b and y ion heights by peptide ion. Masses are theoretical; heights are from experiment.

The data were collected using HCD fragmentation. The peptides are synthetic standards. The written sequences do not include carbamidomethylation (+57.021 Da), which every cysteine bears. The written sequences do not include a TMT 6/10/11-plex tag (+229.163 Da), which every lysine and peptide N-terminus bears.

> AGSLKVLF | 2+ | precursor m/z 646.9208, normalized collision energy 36
166.086	10	y1
279.170	20	y2
301.207	200	b1
358.229	90	b2
445.261	150	b3
458.305	739	b5 2+
507.839	999	b6 2+
558.345	190	b4
564.381	919	b7 2+
735.497	130	y4
848.581	60	y5
915.603	20	b5
935.613	50	y6
992.634	200	y7
1014.671	10	b6

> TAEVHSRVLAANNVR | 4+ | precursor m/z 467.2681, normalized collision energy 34
175.119	160	y1
274.187	80	y2
287.159	20	y5 2+
331.218	60	b1
337.524	140	b7 3+
370.547	100	b8 3+
384.216	70	b5 2+
388.230	180	y3
402.255	260	b2
408.242	220	b9 3+
412.902	509	y11 3+
427.732	10	b6 2+
431.921	210	b10 3+
445.925	190	y12 3+
455.600	70	b11 3+
493.614	60	b12 3+
502.273	350	y4
505.783	110	b7 2+
506.804	50	y9 2+
531.298	999	b3
531.628	20	b13 3+
550.320	909	y10 2+
555.317	150	b8 2+
573.310	230	y5
611.859	270	b9 2+
618.850	759	y11 2+
630.366	290	b4
644.347	150	y6
647.377	340	b10 2+
668.384	90	y12 2+
682.896	150	b11 2+
732.905	20	y13 2+
739.917	90	b12 2+
757.432	30	y7
768.424	20	y14 2+
796.939	30	b13 2+
856.500	20	y8

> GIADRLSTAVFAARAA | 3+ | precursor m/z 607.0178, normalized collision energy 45
161.092	200	y2
287.192	320	b1
317.193	140	y3
371.724	260	b5 2+
388.230	190	y4
400.276	509	b2
428.266	30	b6 2+
459.267	290	y5
471.313	430	b3
471.782	40	b7 2+
522.306	150	b8 2+
557.825	659	b9 2+
586.340	699	b4
606.336	470	y6
607.359	999	b10 2+
617.357	230	y12 2+
674.870	10	y13 2+
680.893	400	b11 2+
705.404	290	y7
710.389	20	y14 2+
716.411	200	b12 2+
751.930	60	b13 2+
766.931	20	y15 2+
776.441	260	y8
877.489	140	y9
964.521	240	y10
1043.605	20	b8
1077.605	130	y11
1114.642	40	b9
1213.710	40	b10

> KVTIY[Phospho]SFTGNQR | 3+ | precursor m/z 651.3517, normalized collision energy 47
175.119	769	y1
294.218	659	b1 2+
303.178	190	y2
343.752	380	b2 2+
394.276	999	b3 2+
417.220	100	y3
450.818	480	b4 2+
474.242	310	y4
572.333	250	b5 2+
575.290	290	y5
587.428	260	b1
615.849	130	b6 2+
686.497	80	b2
722.358	130	y6
787.544	90	b3
809.390	260	y7
900.628	40	b4
1052.420	70	y8
1365.620	30	y11

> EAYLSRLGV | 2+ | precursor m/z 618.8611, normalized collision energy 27
175.108	190	y2
288.192	160	y3
359.213	629	b1
430.250	320	b2
475.269	999	b6 2+
531.325	90	y5
531.811	180	b7 2+
560.322	300	b8 2+
593.313	420	b3
644.409	120	y6
706.397	460	b4
793.429	130	b5
807.472	200	y7
878.509	470	y8

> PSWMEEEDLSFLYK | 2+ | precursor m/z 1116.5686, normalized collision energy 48
327.223	50	b1
376.276	639	y1
414.255	999	b2
539.339	340	y2
600.334	559	b3
652.423	130	y3
731.375	360	b4
860.417	280	b5
989.460	130	b6
1118.503	90	b7
1233.530	250	b8

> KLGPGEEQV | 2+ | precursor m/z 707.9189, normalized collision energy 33
246.145	60	y2
375.187	20	y3
427.797	30	b4 2+
456.308	70	b5 2+
520.829	390	b6 2+
585.350	649	b7 2+
587.428	180	b1
649.379	999	b8 2+
700.512	130	b2
715.326	90	y7
757.534	130	b3
828.410	60	y8
911.608	20	b5
1040.651	70	b6
1169.693	100	b7

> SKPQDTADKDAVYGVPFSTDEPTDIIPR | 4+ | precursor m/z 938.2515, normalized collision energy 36
175.119	30	y1
272.172	160	y2
317.202	20	b1
337.734	60	b2 2+
385.256	70	y3
386.260	10	b3 2+
406.237	50	y7 2+
450.289	20	b4 2+
498.340	300	y4
507.803	220	b5 2+
553.661	10	b9 3+
558.327	20	b6 2+
592.003	250	b10 3+
593.845	20	b7 2+
613.367	60	y5
615.682	250	b11 3+
648.705	290	b12 3+
651.359	90	b8 2+
674.460	80	b2
703.059	220	b13 3+
714.414	70	y6
722.067	999	b14 3+
744.372	130	y13 2+
755.089	509	b15 3+
787.440	20	b16 3+
811.467	579	y7
829.988	30	b9 2+
836.463	20	b17 3+
865.474	10	b18 3+
887.501	230	b10 2+
923.020	170	b11 2+
940.510	300	y8
972.554	240	b12 2+
980.513	20	b21 3+
1014.598	90	b5
1054.086	200	b13 2+
1055.537	190	y9
1082.596	759	b14 2+
1132.130	559	b15 2+
1156.584	160	y10
1225.144	10	y20 2+
1243.616	320	y11
1254.191	30	b17 2+
1301.710	70	b8
1368.700	20	y23 2+
1390.685	120	y12
1405.744	20	b20 2+
1487.738	390	y13
1586.806	10	y14
1643.828	20	y15
1806.891	20	y16

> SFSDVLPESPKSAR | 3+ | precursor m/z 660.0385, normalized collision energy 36
175.119	200	y1
246.156	20	y2
317.202	120	b1
333.188	30	y3
394.253	80	y5 2+
437.769	410	y6 2+
464.271	70	b2
550.817	539	y8 2+
607.359	120	y9 2+
656.893	260	y10 2+
666.330	999	b4
714.406	30	y11 2+
757.922	50	y12 2+
765.398	599	b5
787.499	90	y5
823.464	20	b11 2+
831.457	70	y13 2+
866.980	30	b12 2+
874.531	120	y6
878.482	360	b6
902.498	100	b13 2+
975.535	10	b7
1003.573	60	y7
1100.626	649	y8
1104.578	70	b8
1191.609	20	b9
1213.710	80	y9
1312.779	20	y10
1427.806	10	y11
1514.838	10	y12

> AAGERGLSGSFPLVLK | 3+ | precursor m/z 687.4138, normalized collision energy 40
301.207	150	b1
357.708	110	b5 2+
372.244	80	b2
376.276	839	y1
386.219	30	b6 2+
399.786	60	y5 2+
429.266	70	b3
442.761	20	b7 2+
486.277	20	b8 2+
489.360	999	y2
514.788	70	b9 2+
558.308	529	b4
588.428	729	y3
631.838	599	b11 2+
680.365	549	b12 2+
701.512	310	y4
714.410	50	b5
736.907	639	b13 2+
751.966	60	y12 2+
771.431	20	b6
786.441	250	b14 2+
798.565	629	y5
842.983	60	b15 2+
844.998	30	y14 2+
880.517	50	y15 2+
884.515	20	b7
945.633	50	y6
971.547	20	b8
1028.569	30	b9
1032.666	30	y7
1115.601	140	b10
1176.719	50	y9
1262.669	250	b11
1346.824	40	y11
1472.806	80	b13
1571.874	50	b14